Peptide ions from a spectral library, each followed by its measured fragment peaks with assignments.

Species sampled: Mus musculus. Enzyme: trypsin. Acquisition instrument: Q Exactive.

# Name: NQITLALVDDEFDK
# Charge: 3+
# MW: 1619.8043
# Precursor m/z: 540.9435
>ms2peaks
130.087 / 0.21 y(1)-NH3+
185.165 / 0.16
231.061 / 0.20 int. DD
243.109 / 0.39 b(2)+
243.673 / 0.17
262.140 / 0.30 y(2)+
262.650 / 0.18
356.196 / 0.20 b(3)+
360.103 / 0.19 int. DDE
409.211 / 0.36 y(3)+
641.362 / 0.28 b(6)+
653.276 / 0.42 y(5)+
768.306 / 1.00 y(6)+
871.953 / 0.29
Match confidence: 99%

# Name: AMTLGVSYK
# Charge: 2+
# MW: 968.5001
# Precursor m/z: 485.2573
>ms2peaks
130.086 / 0.09 y(1)-NH3+
136.076 / 0.37 Y immonium
143.118 / 0.05
147.113 / 0.26 y(1)+
157.097 / 0.03 int. GV
160.079 / 0.05
169.097 / 0.05
169.133 / 0.05
175.090 / 0.59 a(2)+
175.119 / 0.21
187.144 / 0.32 int. TL-CO
193.097 / 0.07
197.129 / 0.09 int. TL-H2O
203.085 / 0.30 b(2)+
215.139 / 0.15 int. TL
223.107 / 0.09
233.095 / 0.05 int. MT
244.129 / 0.08 int. GVS
272.160 / 0.10 int. TLG
286.122 / 0.09 b(3)-H2O+
304.132 / 0.15 b(3)+
310.176 / 0.31 y(2)+
322.187 / 0.22
345.224 / 0.06
347.299 / 0.05
354.123 / 0.62
371.211 / 0.17
397.208 / 0.66 y(3)+
440.731 / 0.07 y(8)-H2O++
496.277 / 0.16 y(4)+
552.242 / 0.06
553.298 / 0.89 y(5)+
587.350 / 0.34
666.381 / 0.45 y(6)+
767.430 / 1.00 y(7)+
777.416 / 0.09
807.541 / 0.06
880.463 / 0.07 y(8)-H2O+
Match confidence: 99%

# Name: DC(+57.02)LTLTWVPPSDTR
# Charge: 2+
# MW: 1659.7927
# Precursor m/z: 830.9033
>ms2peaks
187.144 / 0.05 int. LT-CO
195.827 / 0.03
215.139 / 0.03 int. LT
276.065 / 0.13 b(2)+
276.166 / 0.17 y(2)+
298.139 / 0.04
306.509 / 0.03
357.160 / 0.05
389.149 / 0.05 b(3)+
472.186 / 0.07 b(4)-H2O+
654.322 / 0.04 y(6)-H2O+
672.331 / 1.00 y(6)+
771.401 / 0.19 y(7)+
957.480 / 0.18 y(8)+
1058.528 / 0.22 y(9)+
1172.619 / 0.05
Match confidence: 99%

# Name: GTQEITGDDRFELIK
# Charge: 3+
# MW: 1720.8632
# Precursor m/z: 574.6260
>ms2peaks
130.087 / 0.40 y(1)-NH3+
131.082 / 0.17 a(2)+
141.066 / 0.40 b(2)-H2O+
147.113 / 0.55 y(1)+
159.077 / 0.17 b(2)+
172.072 / 0.22
173.129 / 0.12
195.077 / 0.09
212.103 / 0.17 int. TQ-H2O
213.087 / 0.10
215.139 / 0.32 int. IT
230.113 / 0.15 int. TQ
240.098 / 0.16 int. QE-H2O
241.082 / 0.11
258.109 / 0.22 int. QE
260.197 / 0.28 y(2)+
269.124 / 0.22 b(3)-H2O+
285.156 / 0.30
326.172 / 0.12
373.281 / 0.11 y(3)+
398.164 / 0.10 b(4)-H2O+
403.250 / 0.09 y(6)++
416.177 / 0.10 b(4)+
460.764 / 0.55 y(7)++
510.264 / 0.10
515.935 / 0.16
516.269 / 0.21
546.788 / 0.29 y(9)++
548.247 / 0.12 int. DRFE
587.263 / 0.13
597.312 / 1.00 y(10)++
626.282 / 0.09
643.805 / 0.16
644.305 / 0.17
653.854 / 0.59 y(11)++
661.332 / 0.17
707.410 / 0.09
709.369 / 0.17 y(12)-H2O++
718.376 / 0.39 y(12)++
720.294 / 0.12
749.401 / 0.28
773.401 / 0.10 y(13)-H2O++
773.893 / 0.33 y(13)-NH3++
782.404 / 0.11 y(13)++
821.343 / 0.35
833.378 / 0.15
861.487 / 0.12
862.487 / 0.40
906.433 / 0.09
920.521 / 0.20 y(7)+
934.427 / 0.60
1019.517 / 0.15
1045.459 / 0.12
1047.511 / 0.44
1063.470 / 0.16
1092.569 / 0.19 y(9)+
1158.542 / 0.10
1160.599 / 0.14
1174.504 / 0.19
1176.549 / 0.18
1193.618 / 0.42 y(10)+
1261.643 / 0.09
1287.584 / 0.17
1289.637 / 0.15
Match confidence: 99%

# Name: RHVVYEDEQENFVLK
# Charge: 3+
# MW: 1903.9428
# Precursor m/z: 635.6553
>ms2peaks
130.087 / 0.07 y(1)-NH3+
136.076 / 0.66 Y immonium
141.103 / 0.07
141.532 / 0.05
147.113 / 0.17 y(1)+
175.119 / 0.37
181.061 / 0.07
183.150 / 0.34
200.140 / 0.07
211.144 / 0.12
226.155 / 0.07
228.135 / 0.15
232.658 / 0.09
246.656 / 0.30 b(4)++
260.197 / 0.15 y(2)+
268.166 / 0.13
285.193 / 0.32
293.113 / 0.09
294.167 / 0.16 b(2)+
304.161 / 0.09
325.187 / 0.43
365.241 / 0.13 a(3)+
391.159 / 0.10 int. ENF
393.236 / 0.43 b(3)+
400.698 / 0.10
416.262 / 0.39
438.273 / 0.13
450.221 / 0.13 b(7)++
464.310 / 0.37 a(4)+
482.230 / 0.15
492.306 / 0.92 b(4)+
493.258 / 0.32
531.290 / 0.32
553.300 / 0.13
592.346 / 0.11
600.650 / 0.11
601.320 / 0.11
606.794 / 0.11
620.378 / 0.11 y(5)+
653.309 / 0.34
655.368 / 0.36 b(5)+
717.353 / 0.33
727.339 / 0.12
746.370 / 0.38
749.424 / 0.30 y(6)+
758.377 / 0.79
783.361 / 0.13
784.412 / 0.33 b(6)+
800.390 / 0.13
899.437 / 0.33 b(7)+
963.452 / 0.81
1078.479 / 1.00
1191.563 / 0.28
1305.608 / 0.42
1416.653 / 0.12
Match confidence: 99%

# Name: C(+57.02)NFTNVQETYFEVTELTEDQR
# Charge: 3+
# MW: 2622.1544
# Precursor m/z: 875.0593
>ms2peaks
130.807 / 0.05
136.076 / 0.09 Y immonium
175.119 / 0.10 y(1)+
213.086 / 0.07 int. ET-H2O
231.097 / 0.07 int. ET
249.122 / 0.07 int. FT
277.119 / 0.08 int. FE
303.178 / 0.93 y(2)+
351.654 / 0.09
360.103 / 0.11
377.129 / 0.13
405.122 / 0.31 b(3)-NH3+
418.205 / 0.13 y(3)+
488.160 / 0.43
506.172 / 0.50 b(4)-NH3+
547.246 / 0.16 y(4)+
620.215 / 0.10 b(5)-NH3+
648.293 / 0.72 y(5)+
719.281 / 0.69 b(6)-NH3+
747.147 / 0.10
761.379 / 0.50 y(6)+
890.420 / 0.43 y(7)+
991.471 / 1.00 y(8)+
1090.538 / 0.30 y(9)+
1219.575 / 0.14 y(10)+
1220.595 / 0.16
1482.251 / 0.28
Match confidence: 99%